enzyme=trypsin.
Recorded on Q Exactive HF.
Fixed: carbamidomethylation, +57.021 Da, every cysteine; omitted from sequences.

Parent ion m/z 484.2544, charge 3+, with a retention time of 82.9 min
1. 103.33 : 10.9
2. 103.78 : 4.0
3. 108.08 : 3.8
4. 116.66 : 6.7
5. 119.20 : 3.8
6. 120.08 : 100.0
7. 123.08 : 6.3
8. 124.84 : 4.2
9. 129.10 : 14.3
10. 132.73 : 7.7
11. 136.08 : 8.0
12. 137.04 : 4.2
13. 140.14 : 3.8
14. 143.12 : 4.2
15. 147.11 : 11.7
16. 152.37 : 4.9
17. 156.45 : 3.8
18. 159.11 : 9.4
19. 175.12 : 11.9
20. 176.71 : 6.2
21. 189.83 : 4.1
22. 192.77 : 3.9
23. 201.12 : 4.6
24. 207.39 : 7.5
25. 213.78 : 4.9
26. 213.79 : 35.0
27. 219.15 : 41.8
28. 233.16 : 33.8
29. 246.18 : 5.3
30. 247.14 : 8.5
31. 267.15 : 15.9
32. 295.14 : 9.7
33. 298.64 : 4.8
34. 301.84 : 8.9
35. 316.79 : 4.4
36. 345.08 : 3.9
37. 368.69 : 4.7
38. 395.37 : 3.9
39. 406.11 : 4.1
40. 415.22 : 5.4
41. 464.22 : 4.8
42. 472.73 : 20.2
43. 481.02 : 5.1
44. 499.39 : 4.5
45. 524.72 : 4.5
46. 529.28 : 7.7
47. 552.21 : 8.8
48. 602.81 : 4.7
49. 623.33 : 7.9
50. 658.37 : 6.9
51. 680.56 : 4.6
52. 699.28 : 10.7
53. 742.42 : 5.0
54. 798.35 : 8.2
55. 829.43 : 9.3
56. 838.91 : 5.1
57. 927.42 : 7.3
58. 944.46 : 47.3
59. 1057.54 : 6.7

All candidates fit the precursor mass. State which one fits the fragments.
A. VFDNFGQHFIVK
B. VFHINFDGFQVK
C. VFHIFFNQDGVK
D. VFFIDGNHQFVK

D
b and y ions matched: 4 for A, 4 for B, 4 for C and 11 for D.

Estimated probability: 99%
Matched peaks: immonium F = 120.08 | y1-H2O+ = 129.10 | y1+ = 147.11 | a2+ = 219.15 | y2+ = 246.18 | b2+ = 247.14 | int FF-CO = 267.15 | int FF = 295.14 | y7++ = 415.22 | y8-NH3++ = 464.22 | y8++ = 472.73 | y9++ = 529.28 | y10++ = 602.81 | y5+ = 658.37 | y7+ = 829.43 | y8+ = 944.46 | y9+ = 1057.54